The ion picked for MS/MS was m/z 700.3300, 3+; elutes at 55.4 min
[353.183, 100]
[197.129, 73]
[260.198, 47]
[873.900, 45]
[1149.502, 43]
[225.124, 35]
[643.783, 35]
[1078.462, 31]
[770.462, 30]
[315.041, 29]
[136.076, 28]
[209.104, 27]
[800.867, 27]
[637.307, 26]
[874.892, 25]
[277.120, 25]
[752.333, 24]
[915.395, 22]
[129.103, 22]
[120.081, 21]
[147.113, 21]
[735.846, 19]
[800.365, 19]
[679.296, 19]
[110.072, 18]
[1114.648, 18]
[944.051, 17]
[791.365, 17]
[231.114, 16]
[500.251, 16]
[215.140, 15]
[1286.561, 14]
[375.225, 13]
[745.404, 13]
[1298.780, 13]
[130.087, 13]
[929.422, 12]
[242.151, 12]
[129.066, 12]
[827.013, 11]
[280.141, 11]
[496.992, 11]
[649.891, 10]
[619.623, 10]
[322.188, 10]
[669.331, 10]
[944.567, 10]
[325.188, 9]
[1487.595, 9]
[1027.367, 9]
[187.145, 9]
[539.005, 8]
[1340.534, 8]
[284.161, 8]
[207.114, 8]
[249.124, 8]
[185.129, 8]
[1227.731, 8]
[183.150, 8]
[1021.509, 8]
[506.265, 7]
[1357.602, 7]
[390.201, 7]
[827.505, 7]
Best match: [-17.0265]-QIQFEIAHAYYDMMDLK, 0.99
PTMs: cyclisation to pyroglutamate on the N-terminus
Calculated monoisotopic mass: 2097.9540 Da
Intensity explained: 74%
Backbone bonds with an ion: 15 of 16
Interpreted peaks:
110.072	imm H
120.081	imm F
129.103	y1-H2O
130.087	y1-NH3
136.076	imm Y
147.113	y1
185.129	internal IA
197.129	a2
207.114	b2-H2O
209.104	internal AH
225.124	b2
242.151	internal IQ
249.124	internal FE-CO
260.198	y2
277.120	internal FE
280.141	internal AHA
322.188	internal IAH
325.188	a3
353.183	b3
375.225	y3
390.201	internal FEI
500.251	b4
506.265	y4
637.307	y5
643.783	y10(2+)
679.296	y11(2+)
735.846	y12(2+)
752.333	y6
791.365	y13-H2O(2+)
800.365	y13(2+)
800.867	y13(2+) M+1
873.900	y14(2+)
915.395	y7
929.422	y15-NH3(2+)
1021.509	b9
1078.462	y8
1149.502	y9
1286.561	y10
1357.602	y11

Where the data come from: Taxon: Homo sapiens. The proteins had been digested by trypsin. Peptide fragmentation: HCD.